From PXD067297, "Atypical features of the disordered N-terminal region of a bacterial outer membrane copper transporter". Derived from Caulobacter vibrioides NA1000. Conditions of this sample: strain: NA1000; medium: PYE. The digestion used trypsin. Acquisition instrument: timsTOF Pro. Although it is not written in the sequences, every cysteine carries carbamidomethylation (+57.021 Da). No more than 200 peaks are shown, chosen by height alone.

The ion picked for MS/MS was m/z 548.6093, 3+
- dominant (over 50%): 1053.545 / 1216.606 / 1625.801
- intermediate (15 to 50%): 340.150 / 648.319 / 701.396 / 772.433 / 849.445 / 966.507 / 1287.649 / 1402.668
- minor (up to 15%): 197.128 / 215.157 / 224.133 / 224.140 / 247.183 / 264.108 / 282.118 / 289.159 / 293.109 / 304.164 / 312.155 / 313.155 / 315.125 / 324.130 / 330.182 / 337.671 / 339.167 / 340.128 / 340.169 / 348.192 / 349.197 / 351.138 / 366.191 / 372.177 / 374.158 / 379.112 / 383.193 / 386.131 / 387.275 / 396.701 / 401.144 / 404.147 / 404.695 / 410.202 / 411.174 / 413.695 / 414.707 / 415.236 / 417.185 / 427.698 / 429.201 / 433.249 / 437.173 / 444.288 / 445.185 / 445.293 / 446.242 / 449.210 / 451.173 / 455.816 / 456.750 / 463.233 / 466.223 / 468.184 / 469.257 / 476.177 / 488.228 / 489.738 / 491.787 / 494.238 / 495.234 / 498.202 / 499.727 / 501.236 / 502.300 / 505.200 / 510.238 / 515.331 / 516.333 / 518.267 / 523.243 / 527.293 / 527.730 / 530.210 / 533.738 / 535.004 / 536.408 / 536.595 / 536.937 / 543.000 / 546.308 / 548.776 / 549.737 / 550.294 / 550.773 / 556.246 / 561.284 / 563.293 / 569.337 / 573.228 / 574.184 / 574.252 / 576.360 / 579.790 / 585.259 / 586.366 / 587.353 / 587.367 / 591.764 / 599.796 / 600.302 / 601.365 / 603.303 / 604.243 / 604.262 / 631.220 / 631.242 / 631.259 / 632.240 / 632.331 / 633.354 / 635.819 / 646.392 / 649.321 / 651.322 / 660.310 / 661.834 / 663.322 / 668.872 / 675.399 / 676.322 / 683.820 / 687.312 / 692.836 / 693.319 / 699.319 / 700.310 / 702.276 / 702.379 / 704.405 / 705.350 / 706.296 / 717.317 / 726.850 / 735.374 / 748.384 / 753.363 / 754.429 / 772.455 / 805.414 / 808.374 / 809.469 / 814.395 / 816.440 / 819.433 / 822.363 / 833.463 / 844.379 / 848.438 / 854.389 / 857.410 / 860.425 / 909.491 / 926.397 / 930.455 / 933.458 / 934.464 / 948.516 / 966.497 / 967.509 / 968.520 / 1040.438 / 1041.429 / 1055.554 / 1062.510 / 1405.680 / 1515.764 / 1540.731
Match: QLDAYSGHADAAGLVR
Certainty: very high, 99%
Runners-up: -
Bond coverage: 13 of 15; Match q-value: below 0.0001; From protein: Metallo-beta-lactamase protein (CCNA_00854, A0A0H3C7Z2); Position in protein: 400-415; Protein's organism: Caulobacter vibrioides; Neutral mass: 1642.806 Da
Annotation:
224.140  b2-H2O
264.108  int SGH-H2O
282.118  int SGH
324.130  int HAD
339.167  b3-H2O
340.150  b3-NH3
387.275  y3
410.202  b4-H2O
427.698  b8-H2O²⁺
444.288  y4
445.185  int YSGH
445.293  y4 iso1
446.242  y9-H2O²⁺
515.331  y5
516.333  y5 iso1
518.267  y11-H2O²⁺
556.246  b11-H2O²⁺
569.337  y6-NH3
574.252  b5-NH3
586.366  y6
587.367  y6 iso1
591.764  b12-H2O²⁺
599.796  y12-H2O²⁺
600.302  y12-H2O²⁺ iso1
635.819  y13-NH3²⁺
660.310  b6-H2O
692.836  y14-H2O²⁺
693.319  y14-NH3²⁺
701.396  y7
717.317  b7-H2O
726.850  b15-NH3²⁺
754.429  y8-H2O
772.433  y8
854.389  b8-H2O
909.491  y9
926.397  b9-NH3
948.516  y10-H2O
966.507  y10
967.509  y10 iso1
968.520  y10 iso2
1040.438  b10-H2O
1041.429  b10-NH3
1053.545  y11
1216.606  y12
1287.649  y13
1402.668  y14
1515.764  y15